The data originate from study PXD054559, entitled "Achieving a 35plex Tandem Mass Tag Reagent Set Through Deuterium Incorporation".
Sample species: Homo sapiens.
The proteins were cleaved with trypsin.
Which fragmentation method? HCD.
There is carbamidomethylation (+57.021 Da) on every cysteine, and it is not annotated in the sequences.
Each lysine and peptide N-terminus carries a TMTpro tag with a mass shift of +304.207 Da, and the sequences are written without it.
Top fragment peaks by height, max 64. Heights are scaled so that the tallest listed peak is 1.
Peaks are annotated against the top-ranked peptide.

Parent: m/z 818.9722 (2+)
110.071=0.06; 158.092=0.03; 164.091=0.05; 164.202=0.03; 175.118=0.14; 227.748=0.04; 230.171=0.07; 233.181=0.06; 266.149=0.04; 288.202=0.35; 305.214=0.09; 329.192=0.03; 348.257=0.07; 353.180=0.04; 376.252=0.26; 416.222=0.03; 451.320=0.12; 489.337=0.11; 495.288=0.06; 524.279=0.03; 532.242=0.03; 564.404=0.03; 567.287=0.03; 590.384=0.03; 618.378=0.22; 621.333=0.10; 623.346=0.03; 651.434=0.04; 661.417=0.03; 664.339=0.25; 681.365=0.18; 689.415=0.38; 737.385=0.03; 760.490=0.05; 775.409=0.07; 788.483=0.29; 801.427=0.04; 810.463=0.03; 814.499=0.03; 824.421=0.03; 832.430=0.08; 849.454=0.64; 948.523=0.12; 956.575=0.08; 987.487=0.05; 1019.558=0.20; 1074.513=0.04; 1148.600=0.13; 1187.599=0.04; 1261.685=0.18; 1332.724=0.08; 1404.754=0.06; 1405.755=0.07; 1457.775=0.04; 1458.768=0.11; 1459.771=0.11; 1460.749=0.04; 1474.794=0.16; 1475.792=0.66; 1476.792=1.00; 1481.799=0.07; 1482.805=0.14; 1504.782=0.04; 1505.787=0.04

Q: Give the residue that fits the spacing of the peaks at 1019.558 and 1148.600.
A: The spacing comes out at 129.042. That corresponds to glutamate (E), residue mass 129.043.

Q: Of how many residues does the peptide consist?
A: It has 14 residues.

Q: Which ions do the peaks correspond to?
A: y(1)-NH3 = 158.092, y(1) = 175.118, int PAP = 266.149, intact tag = 305.214, y(3) = 329.192, a(1) = 348.257, int PPAS = 353.180, b(1) = 376.252, y(4) = 416.222, b(2) = 489.337, y(6)-NH3 = 567.287, a(3) = 590.384, b(3) = 618.378, a(4) = 661.417, y(7)-NH3 = 664.339, y(7) = 681.365, b(4) = 689.415, a(5) = 760.490, b(5) = 788.483, precursor-NH3++ = 810.463, y(9)-NH3 = 832.430, y(9) = 849.454, y(10) = 948.523, b(7) = 956.575, y(11) = 1019.558, y(12) = 1148.600, y(13) = 1261.685

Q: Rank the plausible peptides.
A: ALEAVPAPPASGPR
Posterior probability: 99%

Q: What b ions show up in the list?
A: b1, b2, b3, b4, b5 and b7.

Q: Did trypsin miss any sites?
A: No.

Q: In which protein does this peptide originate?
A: Beta/gamma crystallin domain-containing protein 1 (CRYBG1, Q9Y4K1), residues 521 to 534.